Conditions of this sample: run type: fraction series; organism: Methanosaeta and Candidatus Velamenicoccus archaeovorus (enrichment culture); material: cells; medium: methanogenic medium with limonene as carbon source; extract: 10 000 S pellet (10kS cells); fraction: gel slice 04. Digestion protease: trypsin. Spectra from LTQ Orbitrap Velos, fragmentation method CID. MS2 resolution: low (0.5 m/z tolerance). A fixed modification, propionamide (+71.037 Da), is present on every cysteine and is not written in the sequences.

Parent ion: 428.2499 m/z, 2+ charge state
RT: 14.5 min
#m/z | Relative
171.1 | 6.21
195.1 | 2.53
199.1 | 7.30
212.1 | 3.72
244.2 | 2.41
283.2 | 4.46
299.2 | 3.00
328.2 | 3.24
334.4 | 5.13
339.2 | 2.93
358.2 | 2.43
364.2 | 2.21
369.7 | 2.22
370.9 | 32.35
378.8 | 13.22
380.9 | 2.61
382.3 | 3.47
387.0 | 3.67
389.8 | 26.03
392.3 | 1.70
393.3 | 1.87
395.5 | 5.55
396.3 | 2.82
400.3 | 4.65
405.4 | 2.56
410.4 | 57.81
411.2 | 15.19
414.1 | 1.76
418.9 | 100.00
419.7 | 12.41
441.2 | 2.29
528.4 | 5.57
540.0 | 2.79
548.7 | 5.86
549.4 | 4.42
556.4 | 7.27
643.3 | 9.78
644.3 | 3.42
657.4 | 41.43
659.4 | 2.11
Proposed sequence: VVEVANPK, probability 95%
Modifications: none
Chemical formula: C38H66N10O12
Calculated monoisotopic mass: 854.4862 Da
Precursor error: -1.1 ppm
Backbone bonds with an ion: 5 of 7
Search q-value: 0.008
Neutral mass: 854.485 Da
Marked peaks:
a_2	171.1
b_2	199.1
y_2	244.2
b_3	328.2
y_3	358.2
y_7²⁺	378.8
p-H2O²⁺	418.9
y_5	528.4
y_6	657.4